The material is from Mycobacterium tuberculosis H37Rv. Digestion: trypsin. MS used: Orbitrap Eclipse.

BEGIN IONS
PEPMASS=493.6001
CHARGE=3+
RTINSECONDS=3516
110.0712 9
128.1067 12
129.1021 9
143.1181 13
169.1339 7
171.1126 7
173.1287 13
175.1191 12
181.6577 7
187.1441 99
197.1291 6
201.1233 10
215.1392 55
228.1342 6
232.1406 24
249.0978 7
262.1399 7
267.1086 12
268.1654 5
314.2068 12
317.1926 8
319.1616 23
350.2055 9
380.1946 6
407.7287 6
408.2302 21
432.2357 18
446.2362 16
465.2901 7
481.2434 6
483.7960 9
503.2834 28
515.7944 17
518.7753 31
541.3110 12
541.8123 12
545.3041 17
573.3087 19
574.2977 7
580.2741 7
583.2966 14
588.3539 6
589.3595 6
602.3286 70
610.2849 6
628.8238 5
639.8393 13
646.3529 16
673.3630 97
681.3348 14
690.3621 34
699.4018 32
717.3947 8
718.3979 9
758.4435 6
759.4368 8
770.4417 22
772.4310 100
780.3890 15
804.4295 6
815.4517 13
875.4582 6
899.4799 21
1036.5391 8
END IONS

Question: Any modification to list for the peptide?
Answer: No, nothing to report.

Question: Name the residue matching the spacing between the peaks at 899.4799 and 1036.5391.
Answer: Here the gap is 137.0592, a match for histidine (H) with its residue mass of 137.0589.

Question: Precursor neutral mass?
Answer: First m/z − 1.00728, then × 3: 1477.778 Da.

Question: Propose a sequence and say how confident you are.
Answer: VTIEHEAPVALGDK
Confidence in the match: very high, 99%

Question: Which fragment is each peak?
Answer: 262.14 y2; 319.16 y3; 503.28 y5; 699.40 y7; 350.21 y7²⁺; 770.44 y8; 899.48 y9; 1036.54 y10; 518.78 y10²⁺; 583.30 y11²⁺; 639.84 y12²⁺; 690.36 y13²⁺; 201.12 b2; 314.21 b3; 780.39 b7; 129.10 y1-H2O; 173.13 a2; 268.17 int. APV; 380.19 int. IEH; 481.24 int. TIEH; 110.07 imm(H)
Probably co-isolated: TLVAGVVDGR/2 at m/z 493.79, with 175.12 y1; 215.14 b2; 232.14 y2; 446.24 y4; 545.30 y5; 602.33 y6; 673.36 y7; 772.43 y8